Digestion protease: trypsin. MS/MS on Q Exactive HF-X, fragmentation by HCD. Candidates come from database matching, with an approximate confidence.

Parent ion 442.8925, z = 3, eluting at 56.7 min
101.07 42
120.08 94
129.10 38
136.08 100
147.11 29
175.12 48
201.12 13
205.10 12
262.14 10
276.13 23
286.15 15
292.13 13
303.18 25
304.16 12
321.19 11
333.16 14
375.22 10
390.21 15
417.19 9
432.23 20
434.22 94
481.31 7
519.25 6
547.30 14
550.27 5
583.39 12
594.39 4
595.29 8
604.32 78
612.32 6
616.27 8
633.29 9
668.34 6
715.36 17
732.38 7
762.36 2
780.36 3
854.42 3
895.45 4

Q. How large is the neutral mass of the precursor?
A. Multiplying (m/z − 1.00728) by 3 gives a neutral mass of 1325.656 Da.

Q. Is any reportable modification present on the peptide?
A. Negative.

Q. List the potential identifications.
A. VGFQYQGIMQR [firm, 99%]

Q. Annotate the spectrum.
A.
ion	m/z
imm. Y	136.08
y3	434.22
imm. F	120.08
y5	604.32
y1	175.12
imm. Q	101.07
a2	129.10
y2	303.18
internal FQ	276.13
b4	432.23
y6-17	715.36
b3-18	286.15
internal GFQ	333.16
y4	547.30
internal QY	292.13
b3	304.16
internal GF	205.10
y3-17	417.19
b5	595.29
y6	732.38
y7	895.45
b7	780.36
b7-18	762.36
Looks chimeric with: KLLDLLNEGSAR/3 at m/z 443.59, with y4 390.21, y5 519.25, b5 583.39, y6 633.29